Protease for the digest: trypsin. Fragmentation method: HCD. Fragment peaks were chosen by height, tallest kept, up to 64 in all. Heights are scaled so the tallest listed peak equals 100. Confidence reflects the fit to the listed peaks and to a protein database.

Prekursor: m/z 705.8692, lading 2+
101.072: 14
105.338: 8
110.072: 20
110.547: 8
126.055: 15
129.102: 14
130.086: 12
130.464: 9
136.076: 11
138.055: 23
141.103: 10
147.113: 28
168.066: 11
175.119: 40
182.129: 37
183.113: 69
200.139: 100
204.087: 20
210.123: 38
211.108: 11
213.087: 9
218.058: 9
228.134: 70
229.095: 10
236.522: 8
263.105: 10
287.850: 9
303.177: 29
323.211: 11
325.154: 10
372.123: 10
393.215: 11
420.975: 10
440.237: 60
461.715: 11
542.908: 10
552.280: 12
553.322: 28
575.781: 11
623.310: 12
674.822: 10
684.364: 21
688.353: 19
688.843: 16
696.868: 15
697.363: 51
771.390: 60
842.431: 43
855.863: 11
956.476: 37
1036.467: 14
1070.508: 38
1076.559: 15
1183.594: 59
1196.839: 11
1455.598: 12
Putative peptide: QVLNNASMIHQR
Posterior probability: 0.99
Not ruled out: none in contention
Molecular formula: C58H99N21O18S; Monoisotopic mass: 1409.7198 Da; Matched intensity: 57%; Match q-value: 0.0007; Measured neutral mass: 1409.724 Da
Identified fragments:
101.072	a1
110.072	immonium H
175.119	y1
200.139	a2
210.123	b2-H2O
211.108	b2-NH3
228.134	b2
229.095	internal NN
303.177	y2
323.211	b3-H2O
440.237	y3
552.280	b5-NH3
553.322	y4
623.310	b6-NH3
684.364	y5
696.868	precursor-H2O²⁺
771.390	y6
842.431	y7
956.476	y8
1070.508	y9
1183.594	y10